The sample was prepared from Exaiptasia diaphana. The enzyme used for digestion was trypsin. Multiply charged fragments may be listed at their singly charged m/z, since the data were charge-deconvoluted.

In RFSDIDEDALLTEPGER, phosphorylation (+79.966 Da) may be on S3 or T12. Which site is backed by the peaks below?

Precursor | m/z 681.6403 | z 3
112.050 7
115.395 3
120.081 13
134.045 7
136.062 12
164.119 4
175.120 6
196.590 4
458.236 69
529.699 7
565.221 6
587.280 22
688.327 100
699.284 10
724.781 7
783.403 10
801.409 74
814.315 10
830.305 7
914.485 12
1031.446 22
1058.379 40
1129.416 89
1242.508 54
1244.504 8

The assignment to S3 agrees with y6 at 688.327, y7 at 801.409 and b9 at 1129.416, while the assignment to T12 does not. It is on S3, making the peptide RFS[Phospho]DIDEDALLTEPGER.

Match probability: 99%
Peak identities: Imm-F at 120.08, y1 at 175.12, y4 at 458.24, b8²⁺ at 529.70, b9²⁺ at 565.22, y5 at 587.28, y6 at 688.33, b5 at 699.28, y7-H2O at 783.40, y7 at 801.41, b6 at 814.32, y8 at 914.49, b9-H3PO4 at 1031.45, b8 at 1058.38, b9 at 1129.42, b10 at 1242.51